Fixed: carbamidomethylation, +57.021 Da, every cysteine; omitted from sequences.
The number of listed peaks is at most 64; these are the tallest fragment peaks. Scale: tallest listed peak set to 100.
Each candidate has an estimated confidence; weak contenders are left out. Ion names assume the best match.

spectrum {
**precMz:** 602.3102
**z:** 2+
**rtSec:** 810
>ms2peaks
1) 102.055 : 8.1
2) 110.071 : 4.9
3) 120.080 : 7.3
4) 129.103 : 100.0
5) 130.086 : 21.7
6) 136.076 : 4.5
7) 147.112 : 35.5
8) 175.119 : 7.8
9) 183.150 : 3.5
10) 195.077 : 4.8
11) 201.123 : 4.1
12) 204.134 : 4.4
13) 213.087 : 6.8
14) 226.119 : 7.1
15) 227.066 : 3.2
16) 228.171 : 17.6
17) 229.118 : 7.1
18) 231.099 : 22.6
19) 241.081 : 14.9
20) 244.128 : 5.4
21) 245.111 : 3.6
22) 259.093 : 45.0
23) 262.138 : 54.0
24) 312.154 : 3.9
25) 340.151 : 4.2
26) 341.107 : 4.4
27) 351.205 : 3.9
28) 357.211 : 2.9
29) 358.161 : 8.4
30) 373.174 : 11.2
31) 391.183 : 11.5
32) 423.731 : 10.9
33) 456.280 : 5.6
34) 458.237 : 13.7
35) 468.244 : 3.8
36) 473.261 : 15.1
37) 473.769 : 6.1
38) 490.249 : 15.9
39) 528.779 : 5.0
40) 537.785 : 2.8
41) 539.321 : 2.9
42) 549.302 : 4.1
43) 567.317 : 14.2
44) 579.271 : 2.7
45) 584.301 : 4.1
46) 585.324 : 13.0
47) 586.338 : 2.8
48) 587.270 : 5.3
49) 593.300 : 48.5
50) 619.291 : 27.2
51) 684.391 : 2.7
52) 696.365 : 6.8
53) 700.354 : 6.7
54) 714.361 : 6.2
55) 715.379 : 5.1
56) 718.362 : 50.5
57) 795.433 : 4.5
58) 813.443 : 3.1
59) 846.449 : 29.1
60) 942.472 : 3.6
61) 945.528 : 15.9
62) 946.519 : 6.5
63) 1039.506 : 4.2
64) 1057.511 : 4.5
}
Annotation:
y1	147.112
y2	262.138
y3	391.183
y4	490.249
y5	619.291
y6	718.362
y7	846.449
y7^2+	423.731
y8	945.528
y8^2+	473.261
y9^2+	537.785
b2	259.093
b3	358.161
b5	585.324
b6	714.361
b7	813.443
b8	942.472
b9	1057.511
y1-H2O	129.103
y1-NH3	130.086
y2-H2O	244.128
y2-NH3	245.111
y3-H2O	373.174
y6-H2O	700.354
y9-H2O^2+	528.779
b2-H2O	241.081
b3-H2O	340.151
b4-H2O	468.244
b5-H2O	567.317
b6-H2O	696.365
b7-H2O	795.433
b9-H2O	1039.506
a1	102.055
a2	231.099
precursor-H2O^2+	593.300
int(EV-CO)	201.123
int(VK)	228.171
int(EV)	229.118
int(EVK)	357.211
int(EVKV)	456.280
Best match: EEVKVEVEDK, probability 0.99
Chemical formula: C51H86N12O21 | Monoisotopic mass: 1202.6030 Da | Intensity explained: 85% | Bonds covered: 9 of 9 | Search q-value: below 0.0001 | Residues the ladder does not order: none

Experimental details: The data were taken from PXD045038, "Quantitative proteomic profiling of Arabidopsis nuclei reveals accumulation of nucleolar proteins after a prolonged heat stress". The specimen is from Arabidopsis thaliana. Recorded for this sample: strain: Col-0; material: seedling nuclei; time: 15-day-old seedlings; medium: MS medium with 1% sucrose; extract: nuclear protein extract. Protease for the digest: trypsin. The measurements were made on Q Exactive Plus.